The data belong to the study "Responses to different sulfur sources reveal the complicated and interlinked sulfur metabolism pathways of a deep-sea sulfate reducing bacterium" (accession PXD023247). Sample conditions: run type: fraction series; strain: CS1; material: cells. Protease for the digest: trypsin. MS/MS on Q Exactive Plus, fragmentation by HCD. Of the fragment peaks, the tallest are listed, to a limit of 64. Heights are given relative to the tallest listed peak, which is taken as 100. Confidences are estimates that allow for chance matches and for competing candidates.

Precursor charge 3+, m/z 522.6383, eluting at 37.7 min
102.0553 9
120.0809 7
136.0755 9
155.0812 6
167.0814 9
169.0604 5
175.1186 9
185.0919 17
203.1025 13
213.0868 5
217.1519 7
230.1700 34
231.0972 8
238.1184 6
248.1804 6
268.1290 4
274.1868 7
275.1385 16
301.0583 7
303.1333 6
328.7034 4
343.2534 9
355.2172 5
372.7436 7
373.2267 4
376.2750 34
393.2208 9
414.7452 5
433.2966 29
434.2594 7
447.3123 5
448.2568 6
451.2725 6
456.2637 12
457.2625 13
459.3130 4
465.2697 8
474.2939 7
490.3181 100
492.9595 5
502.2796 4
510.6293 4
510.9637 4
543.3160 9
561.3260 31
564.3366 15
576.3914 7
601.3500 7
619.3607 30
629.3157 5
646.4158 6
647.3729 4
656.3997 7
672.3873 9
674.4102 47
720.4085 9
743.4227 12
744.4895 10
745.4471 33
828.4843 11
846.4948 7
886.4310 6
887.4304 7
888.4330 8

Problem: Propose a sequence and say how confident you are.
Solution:
1. (+229.16)-IMSLATTEGGK(+229.16) 0.99

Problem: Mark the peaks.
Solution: 376.2750 = y1 | 433.2966 = y2 | 217.1519 = y2^2+ | 490.3181 = y3 | 619.3607 = y4 | 720.4085 = y5 | 343.2534 = b1 | 474.2939 = b2 | 561.3260 = b3 | 674.4102 = b4 | 745.4471 = b5 | 846.4948 = b6 | 601.3500 = y4-18 | 543.3160 = b3-18 | 656.3997 = b4-18 | 828.4843 = b6-18 | 646.4158 = a4 | 185.0919 = internal TT-18 | 203.1025 = internal TT | 213.0868 = internal TE-18 | 231.0972 = internal TE | 102.0553 = immonium E | 230.1700 = tag ion